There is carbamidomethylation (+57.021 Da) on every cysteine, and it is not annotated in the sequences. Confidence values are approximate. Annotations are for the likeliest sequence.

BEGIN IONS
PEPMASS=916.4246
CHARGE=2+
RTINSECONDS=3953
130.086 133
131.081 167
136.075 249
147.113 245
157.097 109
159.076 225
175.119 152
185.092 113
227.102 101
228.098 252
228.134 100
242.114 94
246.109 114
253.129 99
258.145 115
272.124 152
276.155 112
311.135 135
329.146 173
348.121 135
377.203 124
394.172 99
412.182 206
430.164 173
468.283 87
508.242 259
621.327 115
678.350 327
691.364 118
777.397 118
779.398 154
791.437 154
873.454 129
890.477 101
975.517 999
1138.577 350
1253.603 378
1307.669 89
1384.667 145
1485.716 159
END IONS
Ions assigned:
ion	m/z
y1-NH3	130.086
a2	131.081
immonium Y	136.075
y1	147.113
int(PS-CO)	157.097
b2	159.076
int(PS)	185.092
b3-H2O	228.098
b3	246.109
y2-H2O	258.145
y2	276.155
b4-H2O	329.146
int(TMD)	348.121
y3	377.203
int(PSLGL)	468.283
y4	508.242
y5	621.327
y6	678.350
y7	791.437
y9	975.517
y10	1138.577
y11	1253.603
Call: SASTTMDYPSLGLMTEK
Reliability: secure, 99%
Modified residues: none; Formula: C77H126N18O29S2; Share of listed intensity explained: 68%; Taxon: Homo sapiens

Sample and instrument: Species: Homo sapiens. Fragmentation type: HCD.